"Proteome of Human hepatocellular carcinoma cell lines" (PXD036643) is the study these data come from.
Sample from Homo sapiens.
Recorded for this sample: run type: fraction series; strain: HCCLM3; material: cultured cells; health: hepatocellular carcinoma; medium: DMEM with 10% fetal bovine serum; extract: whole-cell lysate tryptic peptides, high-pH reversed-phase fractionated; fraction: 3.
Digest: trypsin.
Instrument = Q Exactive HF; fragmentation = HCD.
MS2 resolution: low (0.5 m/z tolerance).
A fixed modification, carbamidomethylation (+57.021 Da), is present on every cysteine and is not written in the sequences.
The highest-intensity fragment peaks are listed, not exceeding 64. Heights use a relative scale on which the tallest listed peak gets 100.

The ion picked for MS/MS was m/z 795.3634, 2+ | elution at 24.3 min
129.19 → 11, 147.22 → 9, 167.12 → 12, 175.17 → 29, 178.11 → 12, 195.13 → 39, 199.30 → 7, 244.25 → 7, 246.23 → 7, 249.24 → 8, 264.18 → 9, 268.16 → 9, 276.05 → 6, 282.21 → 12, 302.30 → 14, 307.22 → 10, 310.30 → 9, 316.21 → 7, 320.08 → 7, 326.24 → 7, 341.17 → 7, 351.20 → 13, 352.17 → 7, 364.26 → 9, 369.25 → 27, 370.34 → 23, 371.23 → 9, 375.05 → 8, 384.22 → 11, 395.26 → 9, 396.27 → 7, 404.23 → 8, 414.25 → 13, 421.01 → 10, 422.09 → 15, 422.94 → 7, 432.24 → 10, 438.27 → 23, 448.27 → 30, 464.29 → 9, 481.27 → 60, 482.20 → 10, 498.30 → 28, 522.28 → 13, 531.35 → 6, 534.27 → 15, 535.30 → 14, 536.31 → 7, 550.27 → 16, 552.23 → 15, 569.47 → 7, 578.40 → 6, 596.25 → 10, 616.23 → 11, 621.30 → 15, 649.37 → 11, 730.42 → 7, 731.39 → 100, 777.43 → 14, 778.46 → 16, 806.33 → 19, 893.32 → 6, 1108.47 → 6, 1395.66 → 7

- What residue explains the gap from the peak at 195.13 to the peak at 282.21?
  Difference 87.08, in line with serine (S) (residue mass 87.03).

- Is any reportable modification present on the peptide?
  No, nothing to report.

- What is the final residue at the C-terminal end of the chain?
  K, lysine.

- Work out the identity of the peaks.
  y1-H2O+: 129.19
y1+: 147.22
a2+: 167.12
b2-NH3+: 178.11
b2+: 195.13
b3-H2O+: 264.18
b3+: 282.21
y2+: 307.22
a4+: 341.17
b4-H2O+: 351.20
b4+: 369.25
y8-H2O++: 438.27
b5-H2O+: 464.29
y4+: 481.27
y5-H2O+: 578.40
y5+: 596.25
y7+: 806.33
y8+: 893.32
y10+: 1108.47
y13+: 1395.66

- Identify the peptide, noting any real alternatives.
  GHSSLTNSPLDSSCK
Posterior probability: 99%